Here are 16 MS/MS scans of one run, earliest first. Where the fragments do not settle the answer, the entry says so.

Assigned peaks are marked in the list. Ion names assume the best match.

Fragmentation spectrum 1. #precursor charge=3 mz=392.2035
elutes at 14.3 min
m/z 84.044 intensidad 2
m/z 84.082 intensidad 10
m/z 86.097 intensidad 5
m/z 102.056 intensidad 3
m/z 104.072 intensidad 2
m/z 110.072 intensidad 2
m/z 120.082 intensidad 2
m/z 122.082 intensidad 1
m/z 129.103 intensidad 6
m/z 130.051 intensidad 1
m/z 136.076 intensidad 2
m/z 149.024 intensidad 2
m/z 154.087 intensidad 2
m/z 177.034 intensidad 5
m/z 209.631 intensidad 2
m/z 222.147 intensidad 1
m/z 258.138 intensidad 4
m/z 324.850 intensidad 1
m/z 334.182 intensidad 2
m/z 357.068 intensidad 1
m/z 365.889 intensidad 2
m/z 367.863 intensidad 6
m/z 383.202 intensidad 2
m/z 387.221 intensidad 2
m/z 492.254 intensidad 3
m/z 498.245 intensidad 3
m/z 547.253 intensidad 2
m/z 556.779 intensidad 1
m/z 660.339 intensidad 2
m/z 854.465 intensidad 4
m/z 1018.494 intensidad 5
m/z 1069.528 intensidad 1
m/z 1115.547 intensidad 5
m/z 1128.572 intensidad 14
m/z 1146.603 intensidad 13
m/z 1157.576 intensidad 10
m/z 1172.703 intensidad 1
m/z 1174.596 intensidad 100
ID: unknown

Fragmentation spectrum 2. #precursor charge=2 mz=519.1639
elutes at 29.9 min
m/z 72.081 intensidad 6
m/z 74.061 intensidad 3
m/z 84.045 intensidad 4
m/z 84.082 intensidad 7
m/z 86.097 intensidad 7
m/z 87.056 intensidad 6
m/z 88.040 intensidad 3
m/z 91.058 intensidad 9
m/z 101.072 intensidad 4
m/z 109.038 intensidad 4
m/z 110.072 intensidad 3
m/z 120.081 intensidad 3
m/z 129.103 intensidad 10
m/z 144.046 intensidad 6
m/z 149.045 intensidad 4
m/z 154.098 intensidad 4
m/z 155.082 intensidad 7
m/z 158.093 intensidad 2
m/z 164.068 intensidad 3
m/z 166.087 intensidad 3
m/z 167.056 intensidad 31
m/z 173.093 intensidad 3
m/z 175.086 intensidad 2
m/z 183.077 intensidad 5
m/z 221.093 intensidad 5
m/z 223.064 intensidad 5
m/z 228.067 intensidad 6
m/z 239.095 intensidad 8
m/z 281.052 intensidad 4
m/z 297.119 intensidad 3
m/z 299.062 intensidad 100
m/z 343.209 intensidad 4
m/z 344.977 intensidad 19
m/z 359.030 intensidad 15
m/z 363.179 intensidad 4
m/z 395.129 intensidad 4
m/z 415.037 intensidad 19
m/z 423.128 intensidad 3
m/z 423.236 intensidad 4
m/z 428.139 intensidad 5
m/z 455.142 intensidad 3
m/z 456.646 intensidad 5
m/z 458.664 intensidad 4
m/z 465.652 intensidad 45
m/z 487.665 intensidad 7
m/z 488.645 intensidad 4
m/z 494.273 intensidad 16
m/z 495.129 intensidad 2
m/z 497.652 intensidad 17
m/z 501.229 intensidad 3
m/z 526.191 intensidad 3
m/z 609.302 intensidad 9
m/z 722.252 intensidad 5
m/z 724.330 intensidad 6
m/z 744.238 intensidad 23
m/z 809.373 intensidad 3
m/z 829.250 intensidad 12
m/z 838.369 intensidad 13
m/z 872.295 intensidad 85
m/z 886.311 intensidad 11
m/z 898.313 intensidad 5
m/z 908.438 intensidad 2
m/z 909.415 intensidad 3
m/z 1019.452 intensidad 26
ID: not identified

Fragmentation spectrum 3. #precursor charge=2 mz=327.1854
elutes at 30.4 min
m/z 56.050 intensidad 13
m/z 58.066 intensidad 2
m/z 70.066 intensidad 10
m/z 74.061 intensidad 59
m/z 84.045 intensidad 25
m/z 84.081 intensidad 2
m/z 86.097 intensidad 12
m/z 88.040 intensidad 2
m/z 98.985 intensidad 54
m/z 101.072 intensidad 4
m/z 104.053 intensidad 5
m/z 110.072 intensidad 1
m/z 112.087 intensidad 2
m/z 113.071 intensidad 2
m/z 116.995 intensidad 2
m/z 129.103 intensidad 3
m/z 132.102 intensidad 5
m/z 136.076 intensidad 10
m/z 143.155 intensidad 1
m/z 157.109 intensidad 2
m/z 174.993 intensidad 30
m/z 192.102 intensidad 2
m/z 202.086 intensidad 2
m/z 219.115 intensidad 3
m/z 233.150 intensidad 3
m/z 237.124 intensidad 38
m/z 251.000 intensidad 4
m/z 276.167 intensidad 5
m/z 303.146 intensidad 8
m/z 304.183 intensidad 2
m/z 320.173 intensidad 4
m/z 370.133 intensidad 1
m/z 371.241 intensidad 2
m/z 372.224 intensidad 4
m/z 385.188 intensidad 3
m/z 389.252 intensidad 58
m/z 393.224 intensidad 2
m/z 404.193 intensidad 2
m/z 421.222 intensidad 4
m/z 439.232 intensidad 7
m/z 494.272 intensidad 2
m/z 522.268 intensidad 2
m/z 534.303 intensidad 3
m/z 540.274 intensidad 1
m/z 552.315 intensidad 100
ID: none found

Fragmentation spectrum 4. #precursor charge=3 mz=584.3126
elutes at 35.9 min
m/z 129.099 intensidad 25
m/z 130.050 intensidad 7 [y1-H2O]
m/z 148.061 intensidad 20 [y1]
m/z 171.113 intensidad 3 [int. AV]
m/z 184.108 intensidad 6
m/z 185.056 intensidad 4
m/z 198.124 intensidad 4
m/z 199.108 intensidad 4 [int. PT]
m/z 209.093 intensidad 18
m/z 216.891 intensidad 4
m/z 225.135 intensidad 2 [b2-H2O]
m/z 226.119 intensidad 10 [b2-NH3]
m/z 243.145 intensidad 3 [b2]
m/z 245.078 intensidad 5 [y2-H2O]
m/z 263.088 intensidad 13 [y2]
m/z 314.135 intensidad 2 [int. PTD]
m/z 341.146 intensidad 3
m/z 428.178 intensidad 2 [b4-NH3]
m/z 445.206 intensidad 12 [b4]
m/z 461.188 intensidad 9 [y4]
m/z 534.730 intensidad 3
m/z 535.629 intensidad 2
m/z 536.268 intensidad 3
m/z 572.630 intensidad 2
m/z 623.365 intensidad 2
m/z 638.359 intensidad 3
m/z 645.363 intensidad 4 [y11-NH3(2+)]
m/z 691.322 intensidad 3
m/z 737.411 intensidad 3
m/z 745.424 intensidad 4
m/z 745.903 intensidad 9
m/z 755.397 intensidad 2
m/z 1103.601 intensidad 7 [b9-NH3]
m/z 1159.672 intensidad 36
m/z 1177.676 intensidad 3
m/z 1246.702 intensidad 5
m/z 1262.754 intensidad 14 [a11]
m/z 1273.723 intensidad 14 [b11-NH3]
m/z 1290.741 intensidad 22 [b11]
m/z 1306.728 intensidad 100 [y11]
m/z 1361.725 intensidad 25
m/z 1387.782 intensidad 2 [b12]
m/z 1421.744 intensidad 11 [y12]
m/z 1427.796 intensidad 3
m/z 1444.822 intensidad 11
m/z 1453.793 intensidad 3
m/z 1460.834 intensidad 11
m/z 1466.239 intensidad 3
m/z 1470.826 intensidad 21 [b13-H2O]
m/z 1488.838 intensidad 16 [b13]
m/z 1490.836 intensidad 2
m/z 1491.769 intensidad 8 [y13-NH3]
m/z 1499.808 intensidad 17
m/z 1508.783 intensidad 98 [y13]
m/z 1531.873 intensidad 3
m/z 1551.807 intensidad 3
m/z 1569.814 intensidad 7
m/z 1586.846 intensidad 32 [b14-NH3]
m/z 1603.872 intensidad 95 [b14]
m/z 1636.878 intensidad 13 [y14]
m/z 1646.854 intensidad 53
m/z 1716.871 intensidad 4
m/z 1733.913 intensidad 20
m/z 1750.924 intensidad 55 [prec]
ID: NKSDLRHLRAVPTDE
Estimated confidence: 98%
Modified residues: none
Formula: C73H123N25O25
Intensity explained: 66%

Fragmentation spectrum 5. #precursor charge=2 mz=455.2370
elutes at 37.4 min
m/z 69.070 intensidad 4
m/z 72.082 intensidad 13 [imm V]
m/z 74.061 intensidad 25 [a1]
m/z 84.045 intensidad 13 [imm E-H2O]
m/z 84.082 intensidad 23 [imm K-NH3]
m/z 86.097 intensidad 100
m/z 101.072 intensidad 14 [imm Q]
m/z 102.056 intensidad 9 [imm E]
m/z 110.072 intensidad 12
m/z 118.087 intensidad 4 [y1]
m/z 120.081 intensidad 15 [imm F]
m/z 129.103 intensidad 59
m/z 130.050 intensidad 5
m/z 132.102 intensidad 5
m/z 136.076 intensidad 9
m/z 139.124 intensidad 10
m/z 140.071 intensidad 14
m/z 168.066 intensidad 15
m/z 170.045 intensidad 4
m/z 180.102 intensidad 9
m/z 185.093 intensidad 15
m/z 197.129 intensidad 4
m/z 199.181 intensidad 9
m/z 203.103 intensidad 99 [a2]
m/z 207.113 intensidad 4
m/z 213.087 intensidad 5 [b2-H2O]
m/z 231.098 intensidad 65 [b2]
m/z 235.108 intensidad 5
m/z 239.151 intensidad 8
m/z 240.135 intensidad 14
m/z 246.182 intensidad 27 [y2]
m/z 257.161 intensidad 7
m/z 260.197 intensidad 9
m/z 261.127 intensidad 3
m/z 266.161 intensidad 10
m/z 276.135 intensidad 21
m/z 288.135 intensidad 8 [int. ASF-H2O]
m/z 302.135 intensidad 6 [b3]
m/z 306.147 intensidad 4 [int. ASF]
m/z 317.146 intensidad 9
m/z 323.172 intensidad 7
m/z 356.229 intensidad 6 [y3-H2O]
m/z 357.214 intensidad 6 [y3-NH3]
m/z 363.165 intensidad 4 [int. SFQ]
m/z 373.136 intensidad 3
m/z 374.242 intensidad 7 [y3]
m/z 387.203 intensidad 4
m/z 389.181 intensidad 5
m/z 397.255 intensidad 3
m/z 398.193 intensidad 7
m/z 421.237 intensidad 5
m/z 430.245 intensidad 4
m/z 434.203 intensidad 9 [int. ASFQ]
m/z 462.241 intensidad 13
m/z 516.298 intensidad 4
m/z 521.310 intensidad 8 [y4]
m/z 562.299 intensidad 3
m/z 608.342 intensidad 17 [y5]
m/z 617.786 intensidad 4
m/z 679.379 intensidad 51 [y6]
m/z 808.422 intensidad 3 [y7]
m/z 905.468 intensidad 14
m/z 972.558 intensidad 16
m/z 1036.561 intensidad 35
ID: TEASFQKV
Estimated confidence: 99%
Modified residues: none
Formula: C40H64N10O14
Intensity explained: 47%
Source protein: Zinc finger protein 267 (ZNF267, Q14586)

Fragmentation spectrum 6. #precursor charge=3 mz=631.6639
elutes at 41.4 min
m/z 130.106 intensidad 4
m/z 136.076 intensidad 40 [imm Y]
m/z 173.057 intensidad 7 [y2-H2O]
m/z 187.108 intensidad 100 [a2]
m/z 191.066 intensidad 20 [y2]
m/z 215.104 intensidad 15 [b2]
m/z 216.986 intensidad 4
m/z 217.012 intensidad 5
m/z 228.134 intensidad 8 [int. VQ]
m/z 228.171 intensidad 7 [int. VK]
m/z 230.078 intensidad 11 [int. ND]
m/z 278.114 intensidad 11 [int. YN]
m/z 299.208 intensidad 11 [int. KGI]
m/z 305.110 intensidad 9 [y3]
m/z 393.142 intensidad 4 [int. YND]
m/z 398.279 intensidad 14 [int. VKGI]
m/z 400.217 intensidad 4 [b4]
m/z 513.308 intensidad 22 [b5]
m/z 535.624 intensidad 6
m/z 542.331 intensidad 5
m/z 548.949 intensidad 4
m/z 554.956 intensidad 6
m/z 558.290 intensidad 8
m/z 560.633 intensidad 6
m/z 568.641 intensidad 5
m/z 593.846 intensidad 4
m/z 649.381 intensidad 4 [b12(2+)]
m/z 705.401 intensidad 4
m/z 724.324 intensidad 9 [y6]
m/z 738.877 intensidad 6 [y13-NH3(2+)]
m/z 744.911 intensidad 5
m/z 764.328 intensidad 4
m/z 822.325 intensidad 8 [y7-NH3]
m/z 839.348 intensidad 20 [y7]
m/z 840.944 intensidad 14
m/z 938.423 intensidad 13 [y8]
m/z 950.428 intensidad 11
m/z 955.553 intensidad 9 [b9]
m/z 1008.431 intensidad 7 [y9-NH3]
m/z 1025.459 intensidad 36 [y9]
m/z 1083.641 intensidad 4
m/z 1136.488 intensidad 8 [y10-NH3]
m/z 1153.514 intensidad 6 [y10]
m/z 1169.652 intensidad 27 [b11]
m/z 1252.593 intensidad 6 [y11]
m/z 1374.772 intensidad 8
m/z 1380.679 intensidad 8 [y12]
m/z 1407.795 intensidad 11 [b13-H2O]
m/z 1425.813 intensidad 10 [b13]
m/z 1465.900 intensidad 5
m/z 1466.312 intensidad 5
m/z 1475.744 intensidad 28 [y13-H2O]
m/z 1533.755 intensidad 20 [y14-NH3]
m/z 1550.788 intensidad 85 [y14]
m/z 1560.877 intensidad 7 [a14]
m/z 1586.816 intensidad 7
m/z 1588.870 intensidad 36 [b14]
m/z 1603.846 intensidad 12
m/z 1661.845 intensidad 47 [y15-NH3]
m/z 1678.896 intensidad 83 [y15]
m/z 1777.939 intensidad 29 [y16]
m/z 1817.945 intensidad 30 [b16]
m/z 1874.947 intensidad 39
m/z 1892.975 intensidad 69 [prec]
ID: DVKGIKVQSVDKQYNDG
Estimated confidence: 99%
Modified residues: none
Formula: C81H133N23O29
Intensity explained: 84%
Source protein: Laminin subunit alpha-4 (LAMA4, Q16363)

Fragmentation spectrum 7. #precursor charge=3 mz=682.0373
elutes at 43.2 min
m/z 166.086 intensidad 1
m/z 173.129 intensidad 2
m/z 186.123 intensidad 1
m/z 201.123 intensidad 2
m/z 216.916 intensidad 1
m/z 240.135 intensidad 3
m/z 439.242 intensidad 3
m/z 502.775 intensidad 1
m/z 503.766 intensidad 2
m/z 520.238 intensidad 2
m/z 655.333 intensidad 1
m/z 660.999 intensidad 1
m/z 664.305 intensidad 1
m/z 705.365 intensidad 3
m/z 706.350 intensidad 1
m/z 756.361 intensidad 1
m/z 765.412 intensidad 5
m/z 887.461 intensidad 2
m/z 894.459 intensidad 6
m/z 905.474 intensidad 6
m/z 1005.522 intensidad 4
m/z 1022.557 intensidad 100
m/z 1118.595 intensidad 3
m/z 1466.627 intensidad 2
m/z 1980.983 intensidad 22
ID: no confident match

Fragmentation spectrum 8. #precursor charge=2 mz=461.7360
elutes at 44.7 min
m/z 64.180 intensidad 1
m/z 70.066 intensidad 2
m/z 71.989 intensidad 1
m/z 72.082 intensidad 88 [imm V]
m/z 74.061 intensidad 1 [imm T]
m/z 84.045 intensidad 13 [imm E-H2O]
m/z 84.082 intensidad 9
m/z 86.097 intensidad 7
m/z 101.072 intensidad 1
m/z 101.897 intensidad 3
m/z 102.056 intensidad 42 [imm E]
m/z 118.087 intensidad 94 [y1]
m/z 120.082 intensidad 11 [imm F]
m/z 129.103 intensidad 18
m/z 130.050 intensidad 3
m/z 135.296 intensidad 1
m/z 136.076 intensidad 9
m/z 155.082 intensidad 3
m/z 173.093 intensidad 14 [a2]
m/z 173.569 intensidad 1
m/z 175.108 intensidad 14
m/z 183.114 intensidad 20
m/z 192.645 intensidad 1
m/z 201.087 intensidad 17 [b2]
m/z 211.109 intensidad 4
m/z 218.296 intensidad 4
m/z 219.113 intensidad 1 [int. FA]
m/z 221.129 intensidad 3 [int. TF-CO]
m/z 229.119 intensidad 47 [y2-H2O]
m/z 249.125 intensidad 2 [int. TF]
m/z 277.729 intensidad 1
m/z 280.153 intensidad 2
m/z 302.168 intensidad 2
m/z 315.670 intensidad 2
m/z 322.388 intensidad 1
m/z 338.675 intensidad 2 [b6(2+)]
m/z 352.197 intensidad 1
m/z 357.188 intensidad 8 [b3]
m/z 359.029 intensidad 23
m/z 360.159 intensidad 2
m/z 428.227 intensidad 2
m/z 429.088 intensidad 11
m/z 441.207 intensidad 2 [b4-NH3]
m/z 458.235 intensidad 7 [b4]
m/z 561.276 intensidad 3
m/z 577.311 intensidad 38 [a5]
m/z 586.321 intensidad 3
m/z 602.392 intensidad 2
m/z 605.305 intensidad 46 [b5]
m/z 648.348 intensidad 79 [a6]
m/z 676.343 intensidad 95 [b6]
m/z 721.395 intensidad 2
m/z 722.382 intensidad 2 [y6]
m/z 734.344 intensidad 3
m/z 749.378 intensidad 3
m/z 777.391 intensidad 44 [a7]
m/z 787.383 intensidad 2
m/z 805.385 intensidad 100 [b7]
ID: AERTFAEV
Estimated confidence: 90%
Modified residues: none
Formula: C40H63N11O14
Intensity explained: 82%
Source protein: Laminin subunit gamma-1 (LAMC1, P11047)

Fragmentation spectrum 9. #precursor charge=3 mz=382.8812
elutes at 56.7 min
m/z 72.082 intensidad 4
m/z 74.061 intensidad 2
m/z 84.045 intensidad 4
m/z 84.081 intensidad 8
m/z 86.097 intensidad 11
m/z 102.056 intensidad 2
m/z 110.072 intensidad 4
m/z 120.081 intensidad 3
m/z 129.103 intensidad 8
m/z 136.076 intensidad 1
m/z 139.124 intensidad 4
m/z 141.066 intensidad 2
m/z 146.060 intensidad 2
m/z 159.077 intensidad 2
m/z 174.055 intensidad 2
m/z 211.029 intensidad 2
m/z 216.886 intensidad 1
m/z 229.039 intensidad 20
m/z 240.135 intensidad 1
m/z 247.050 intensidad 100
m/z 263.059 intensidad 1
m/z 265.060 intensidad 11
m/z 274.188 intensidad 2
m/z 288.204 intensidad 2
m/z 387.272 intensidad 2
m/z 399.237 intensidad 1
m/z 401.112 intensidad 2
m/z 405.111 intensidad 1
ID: not identified

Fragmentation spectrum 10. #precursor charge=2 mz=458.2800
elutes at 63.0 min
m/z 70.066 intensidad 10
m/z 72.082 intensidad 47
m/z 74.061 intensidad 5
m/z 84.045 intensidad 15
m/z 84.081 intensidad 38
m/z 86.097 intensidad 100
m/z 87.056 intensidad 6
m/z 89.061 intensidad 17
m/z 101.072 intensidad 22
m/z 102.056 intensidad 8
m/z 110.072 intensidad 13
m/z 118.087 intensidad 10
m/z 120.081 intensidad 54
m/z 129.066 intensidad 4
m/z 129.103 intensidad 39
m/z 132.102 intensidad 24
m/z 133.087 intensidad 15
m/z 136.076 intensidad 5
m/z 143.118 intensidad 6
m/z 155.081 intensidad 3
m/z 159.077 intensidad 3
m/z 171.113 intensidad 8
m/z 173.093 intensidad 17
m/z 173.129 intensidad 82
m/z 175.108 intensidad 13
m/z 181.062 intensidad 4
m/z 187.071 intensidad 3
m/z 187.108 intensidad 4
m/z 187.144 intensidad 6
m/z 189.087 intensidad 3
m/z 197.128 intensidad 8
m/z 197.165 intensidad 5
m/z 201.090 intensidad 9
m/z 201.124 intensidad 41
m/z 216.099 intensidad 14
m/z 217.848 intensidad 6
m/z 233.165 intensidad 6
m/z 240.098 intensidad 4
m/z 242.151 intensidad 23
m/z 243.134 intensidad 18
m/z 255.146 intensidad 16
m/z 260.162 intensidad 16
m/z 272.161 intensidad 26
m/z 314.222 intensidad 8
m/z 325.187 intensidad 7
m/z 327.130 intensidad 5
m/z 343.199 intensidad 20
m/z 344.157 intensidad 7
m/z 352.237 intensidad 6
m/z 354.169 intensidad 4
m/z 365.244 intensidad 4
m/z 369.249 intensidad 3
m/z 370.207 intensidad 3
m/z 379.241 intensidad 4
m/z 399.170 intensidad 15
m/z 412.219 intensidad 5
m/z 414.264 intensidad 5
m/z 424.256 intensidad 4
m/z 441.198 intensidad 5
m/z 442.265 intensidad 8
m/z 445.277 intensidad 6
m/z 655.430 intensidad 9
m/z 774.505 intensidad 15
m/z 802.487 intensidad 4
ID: no reliable match

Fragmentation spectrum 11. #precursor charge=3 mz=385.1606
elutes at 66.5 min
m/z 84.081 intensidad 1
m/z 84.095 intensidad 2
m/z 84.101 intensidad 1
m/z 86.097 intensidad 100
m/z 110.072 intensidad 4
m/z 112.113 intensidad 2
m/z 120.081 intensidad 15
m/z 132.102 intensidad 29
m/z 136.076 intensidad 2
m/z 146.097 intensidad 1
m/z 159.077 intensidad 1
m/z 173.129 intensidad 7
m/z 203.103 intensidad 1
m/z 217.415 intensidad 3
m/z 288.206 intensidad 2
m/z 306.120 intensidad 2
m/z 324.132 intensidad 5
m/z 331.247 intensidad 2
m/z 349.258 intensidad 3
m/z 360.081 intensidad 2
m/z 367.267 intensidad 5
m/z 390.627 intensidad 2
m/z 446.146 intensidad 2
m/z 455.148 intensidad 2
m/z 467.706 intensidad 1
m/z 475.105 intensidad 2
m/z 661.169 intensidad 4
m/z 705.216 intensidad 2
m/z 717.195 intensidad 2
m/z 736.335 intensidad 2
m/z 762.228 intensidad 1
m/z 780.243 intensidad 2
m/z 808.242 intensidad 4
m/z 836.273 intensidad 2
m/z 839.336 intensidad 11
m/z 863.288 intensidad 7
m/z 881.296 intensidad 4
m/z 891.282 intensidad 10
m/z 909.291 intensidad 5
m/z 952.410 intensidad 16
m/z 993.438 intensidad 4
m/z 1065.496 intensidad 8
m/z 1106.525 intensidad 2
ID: no peptide assigned

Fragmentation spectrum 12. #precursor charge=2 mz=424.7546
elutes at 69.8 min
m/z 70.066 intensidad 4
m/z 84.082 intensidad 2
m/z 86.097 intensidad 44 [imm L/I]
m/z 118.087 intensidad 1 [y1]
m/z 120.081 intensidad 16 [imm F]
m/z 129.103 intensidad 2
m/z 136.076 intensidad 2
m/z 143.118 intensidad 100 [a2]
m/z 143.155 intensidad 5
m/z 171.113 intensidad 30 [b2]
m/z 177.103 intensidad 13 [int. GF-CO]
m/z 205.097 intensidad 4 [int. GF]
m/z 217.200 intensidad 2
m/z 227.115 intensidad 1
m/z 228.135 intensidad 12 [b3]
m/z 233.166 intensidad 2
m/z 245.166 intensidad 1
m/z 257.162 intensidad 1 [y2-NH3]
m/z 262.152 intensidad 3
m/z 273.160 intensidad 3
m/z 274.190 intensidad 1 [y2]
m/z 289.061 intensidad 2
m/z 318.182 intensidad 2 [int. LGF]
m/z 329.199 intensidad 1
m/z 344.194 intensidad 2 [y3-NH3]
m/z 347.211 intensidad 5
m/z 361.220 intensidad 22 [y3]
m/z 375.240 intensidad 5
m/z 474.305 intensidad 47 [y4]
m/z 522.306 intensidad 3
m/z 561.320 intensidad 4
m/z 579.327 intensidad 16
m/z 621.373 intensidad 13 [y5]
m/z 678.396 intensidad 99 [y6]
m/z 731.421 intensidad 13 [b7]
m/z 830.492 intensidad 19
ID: GLGFISRV
Estimated confidence: 95%
Modified residues: none
Formula: C39H65N11O10
Intensity explained: 84%
Source protein: Unconventional myosin-Va (MYO5A, Q9Y4I1)

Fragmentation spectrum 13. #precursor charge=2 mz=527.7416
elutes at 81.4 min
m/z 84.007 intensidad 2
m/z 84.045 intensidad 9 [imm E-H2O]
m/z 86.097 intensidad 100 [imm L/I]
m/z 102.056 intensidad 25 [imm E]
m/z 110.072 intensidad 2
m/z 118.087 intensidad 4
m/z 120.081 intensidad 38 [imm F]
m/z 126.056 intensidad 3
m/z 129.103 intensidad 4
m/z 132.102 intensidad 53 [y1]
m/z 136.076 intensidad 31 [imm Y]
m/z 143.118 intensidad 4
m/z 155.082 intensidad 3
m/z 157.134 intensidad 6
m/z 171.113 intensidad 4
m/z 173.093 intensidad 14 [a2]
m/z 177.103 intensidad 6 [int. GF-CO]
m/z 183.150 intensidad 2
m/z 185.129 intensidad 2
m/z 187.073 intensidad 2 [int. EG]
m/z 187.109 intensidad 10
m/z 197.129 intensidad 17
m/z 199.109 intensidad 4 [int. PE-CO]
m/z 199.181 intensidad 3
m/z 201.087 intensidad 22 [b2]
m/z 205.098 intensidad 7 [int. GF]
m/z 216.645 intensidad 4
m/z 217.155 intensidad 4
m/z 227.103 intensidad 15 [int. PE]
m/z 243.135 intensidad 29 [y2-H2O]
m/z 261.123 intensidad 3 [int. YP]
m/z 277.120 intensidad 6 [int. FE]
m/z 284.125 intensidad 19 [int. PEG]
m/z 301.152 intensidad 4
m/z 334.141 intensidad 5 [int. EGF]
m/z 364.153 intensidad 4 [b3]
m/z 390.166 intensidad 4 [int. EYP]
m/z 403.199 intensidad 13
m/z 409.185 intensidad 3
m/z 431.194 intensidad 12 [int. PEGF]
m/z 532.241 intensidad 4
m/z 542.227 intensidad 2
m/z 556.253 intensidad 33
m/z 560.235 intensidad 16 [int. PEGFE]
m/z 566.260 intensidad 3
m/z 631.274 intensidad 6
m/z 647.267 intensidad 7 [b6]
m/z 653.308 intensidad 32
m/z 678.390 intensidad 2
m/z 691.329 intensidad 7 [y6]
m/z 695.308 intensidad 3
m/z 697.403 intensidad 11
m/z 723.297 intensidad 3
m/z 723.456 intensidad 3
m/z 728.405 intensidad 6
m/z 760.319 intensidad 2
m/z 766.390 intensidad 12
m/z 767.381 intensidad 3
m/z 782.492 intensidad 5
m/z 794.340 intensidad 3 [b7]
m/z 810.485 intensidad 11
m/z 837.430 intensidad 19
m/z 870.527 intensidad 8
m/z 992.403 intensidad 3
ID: AEYPEGFEI
Estimated confidence: 70%

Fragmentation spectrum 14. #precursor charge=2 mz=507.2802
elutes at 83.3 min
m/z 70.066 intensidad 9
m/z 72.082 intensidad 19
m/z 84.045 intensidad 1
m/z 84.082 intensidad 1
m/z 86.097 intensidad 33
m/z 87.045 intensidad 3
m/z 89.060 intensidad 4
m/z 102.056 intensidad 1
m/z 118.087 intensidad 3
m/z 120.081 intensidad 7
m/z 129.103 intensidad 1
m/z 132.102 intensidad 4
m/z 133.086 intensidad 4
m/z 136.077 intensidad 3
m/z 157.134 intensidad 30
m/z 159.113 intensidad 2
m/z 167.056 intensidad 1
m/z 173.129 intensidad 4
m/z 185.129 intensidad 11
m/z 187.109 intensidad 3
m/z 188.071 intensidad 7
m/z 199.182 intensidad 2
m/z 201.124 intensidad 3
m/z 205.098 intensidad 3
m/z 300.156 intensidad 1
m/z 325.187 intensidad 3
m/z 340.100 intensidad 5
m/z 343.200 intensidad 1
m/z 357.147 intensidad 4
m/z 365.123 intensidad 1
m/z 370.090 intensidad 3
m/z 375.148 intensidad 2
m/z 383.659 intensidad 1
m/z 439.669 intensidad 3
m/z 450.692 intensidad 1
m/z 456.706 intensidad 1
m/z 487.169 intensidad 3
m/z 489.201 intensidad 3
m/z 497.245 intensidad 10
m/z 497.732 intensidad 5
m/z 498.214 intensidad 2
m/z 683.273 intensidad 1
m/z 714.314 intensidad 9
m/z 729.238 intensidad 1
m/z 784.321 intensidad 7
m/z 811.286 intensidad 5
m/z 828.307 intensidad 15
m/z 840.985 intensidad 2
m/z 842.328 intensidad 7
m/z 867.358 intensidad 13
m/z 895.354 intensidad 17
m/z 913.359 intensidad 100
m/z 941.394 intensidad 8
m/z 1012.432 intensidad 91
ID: none found

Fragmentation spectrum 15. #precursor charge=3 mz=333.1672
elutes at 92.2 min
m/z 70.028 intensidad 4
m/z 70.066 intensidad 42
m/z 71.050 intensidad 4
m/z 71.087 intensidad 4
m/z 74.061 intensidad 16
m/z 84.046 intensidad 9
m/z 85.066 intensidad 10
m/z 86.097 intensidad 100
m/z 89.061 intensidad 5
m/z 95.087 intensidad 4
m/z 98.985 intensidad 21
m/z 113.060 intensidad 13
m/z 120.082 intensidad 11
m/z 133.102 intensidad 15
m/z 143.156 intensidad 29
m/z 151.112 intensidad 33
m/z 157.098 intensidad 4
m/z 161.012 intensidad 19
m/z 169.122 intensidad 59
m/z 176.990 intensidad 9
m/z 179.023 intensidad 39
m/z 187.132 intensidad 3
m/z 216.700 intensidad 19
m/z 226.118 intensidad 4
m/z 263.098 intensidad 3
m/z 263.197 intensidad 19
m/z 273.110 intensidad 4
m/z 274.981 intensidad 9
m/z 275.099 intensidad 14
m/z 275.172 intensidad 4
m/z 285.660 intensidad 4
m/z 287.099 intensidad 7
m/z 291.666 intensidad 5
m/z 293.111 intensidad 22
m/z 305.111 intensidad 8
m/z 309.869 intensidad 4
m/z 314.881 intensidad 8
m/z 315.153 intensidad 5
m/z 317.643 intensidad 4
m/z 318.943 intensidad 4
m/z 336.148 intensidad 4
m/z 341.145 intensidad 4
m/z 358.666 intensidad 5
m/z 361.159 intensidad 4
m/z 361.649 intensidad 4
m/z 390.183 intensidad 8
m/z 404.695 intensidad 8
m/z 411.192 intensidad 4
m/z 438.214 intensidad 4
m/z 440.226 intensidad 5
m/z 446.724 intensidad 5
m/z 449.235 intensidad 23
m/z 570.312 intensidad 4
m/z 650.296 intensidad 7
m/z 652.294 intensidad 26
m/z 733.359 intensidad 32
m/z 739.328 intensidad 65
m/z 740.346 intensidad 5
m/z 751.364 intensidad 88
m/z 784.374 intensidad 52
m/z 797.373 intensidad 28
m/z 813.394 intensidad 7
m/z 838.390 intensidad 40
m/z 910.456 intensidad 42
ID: unassigned

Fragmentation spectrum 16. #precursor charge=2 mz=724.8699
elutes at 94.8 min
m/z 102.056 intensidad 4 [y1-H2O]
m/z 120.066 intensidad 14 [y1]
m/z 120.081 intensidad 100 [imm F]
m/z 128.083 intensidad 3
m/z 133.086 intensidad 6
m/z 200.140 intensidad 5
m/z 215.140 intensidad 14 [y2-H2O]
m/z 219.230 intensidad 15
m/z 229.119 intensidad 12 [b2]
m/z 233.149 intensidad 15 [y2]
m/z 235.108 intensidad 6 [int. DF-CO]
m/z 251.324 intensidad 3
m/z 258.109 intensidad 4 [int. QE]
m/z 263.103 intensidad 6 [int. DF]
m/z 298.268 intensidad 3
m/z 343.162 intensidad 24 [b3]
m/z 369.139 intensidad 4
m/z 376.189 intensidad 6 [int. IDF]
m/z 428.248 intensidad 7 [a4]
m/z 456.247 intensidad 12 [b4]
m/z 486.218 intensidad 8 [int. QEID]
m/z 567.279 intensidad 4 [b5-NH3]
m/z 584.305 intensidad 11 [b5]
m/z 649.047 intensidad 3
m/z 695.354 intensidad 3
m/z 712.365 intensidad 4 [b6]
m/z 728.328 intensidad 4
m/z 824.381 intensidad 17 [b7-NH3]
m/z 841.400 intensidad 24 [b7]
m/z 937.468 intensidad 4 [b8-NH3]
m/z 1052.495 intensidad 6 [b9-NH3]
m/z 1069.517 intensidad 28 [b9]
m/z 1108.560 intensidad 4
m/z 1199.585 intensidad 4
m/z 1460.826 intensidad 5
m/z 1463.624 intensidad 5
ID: LDNLQQEIDFLT
Estimated confidence: 99%
Modified residues: none
Formula: C64H101N15O23
Intensity explained: 83%
Source protein: Keratin, type II cytoskeletal 1 (KRT1, P04264)

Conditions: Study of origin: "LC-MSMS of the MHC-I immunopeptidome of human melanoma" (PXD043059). The biological material was derived from Homo sapiens. The sample: extract: MHC class I immunoprecipitated peptides. Undigested sample; no protease applied. Instrument | orbitrap.